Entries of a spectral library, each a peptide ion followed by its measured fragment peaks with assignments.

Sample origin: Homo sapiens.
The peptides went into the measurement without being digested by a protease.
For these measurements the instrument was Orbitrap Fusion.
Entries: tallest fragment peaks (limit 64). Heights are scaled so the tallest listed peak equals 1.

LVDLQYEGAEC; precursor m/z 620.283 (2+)
1239.7341  1.000
989.4966  0.401 (b9)
1118.5398  0.304 (b10)
569.3306  0.206 (b5)
233.0592  0.197 (y2-H2O)
671.2328  0.137 (y6)
86.0947  0.115 (imm L/I)
328.1868  0.108 (b3)
102.0546  0.098 (imm E)
136.0756  0.097 (imm Y)
129.1019  0.087
173.4840  0.086
861.4373  0.085 (b7)
918.4583  0.084 (b8)
122.0269  0.080 (y1)
732.3936  0.079 (b6)
550.2153  0.078
185.1649  0.075 (a2)
251.0700  0.074 (y2)
533.2698  0.071
201.1230  0.068
508.1717  0.068 (y5)
425.3117  0.063
379.1288  0.056 (y4)
618.4161  0.051
201.0870  0.050 (AE internal)
971.4711  0.048
441.2719  0.045 (b4)
350.1349  0.044 (YEG internal)
219.1341  0.043
258.1090  0.041 (EGA internal)
611.2770  0.041 (p-H2O 2+)
101.0706  0.039 (imm Q)
293.1141  0.039 (YE internal)
129.0657  0.038 (GA internal)
357.1777  0.038 (DLQ internal)
226.1182  0.038
470.2618  0.038
120.0807  0.036
602.2916  0.036
579.0552  0.036
414.2470  0.035
369.1418  0.032
639.0110  0.032
611.8165  0.030
618.4830  0.030
565.7894  0.030
847.9500  0.029
757.6088  0.029
675.2530  0.028
157.1339  0.028
421.1705  0.027 (QYE internal)
567.0569  0.026
623.5333  0.026
474.4830  0.026
565.8396  0.026
356.3051  0.024
306.1925  0.024
227.1755  0.024
173.1285  0.023
185.1288  0.023
110.0710  0.022
298.1584  0.022
259.8366  0.021
How sure: 99%